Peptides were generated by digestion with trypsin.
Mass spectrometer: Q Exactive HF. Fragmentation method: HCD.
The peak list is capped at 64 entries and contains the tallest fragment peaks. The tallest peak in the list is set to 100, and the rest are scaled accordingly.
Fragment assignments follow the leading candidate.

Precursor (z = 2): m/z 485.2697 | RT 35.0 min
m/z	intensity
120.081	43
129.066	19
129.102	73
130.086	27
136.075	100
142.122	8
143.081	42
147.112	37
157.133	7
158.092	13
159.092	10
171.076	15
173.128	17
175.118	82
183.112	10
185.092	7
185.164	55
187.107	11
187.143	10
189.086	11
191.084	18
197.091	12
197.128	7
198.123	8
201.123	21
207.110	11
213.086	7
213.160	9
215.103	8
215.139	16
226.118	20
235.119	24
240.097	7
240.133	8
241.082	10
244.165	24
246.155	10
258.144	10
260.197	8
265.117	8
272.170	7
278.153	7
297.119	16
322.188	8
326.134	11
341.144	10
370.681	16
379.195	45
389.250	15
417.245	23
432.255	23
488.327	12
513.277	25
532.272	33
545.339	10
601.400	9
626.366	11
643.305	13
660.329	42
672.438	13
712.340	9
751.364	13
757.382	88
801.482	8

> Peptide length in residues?
8 residues long.

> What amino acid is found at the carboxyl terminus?
Arginine, i.e. R.

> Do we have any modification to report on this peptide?
No, there is none to report.

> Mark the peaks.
[(175.118, "y1"), (417.245, "y3"), (532.272, "y4"), (660.329, "y5"), (757.382, "y6"), (379.195, "y6^2"), (213.160, "b2"), (158.092, "y1-NH3"), (643.305, "y5-NH3"), (370.681, "y6-NH3^2"), (185.164, "a2"), (341.144, "int PQD")]

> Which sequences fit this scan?
VLPQDLER
ID confidence: firm
Likely also present: LTSEPHTEDKEALVTIR [z=4] - b2 215.139, y3 389.250, y5 601.400, y6 672.438, y7 801.482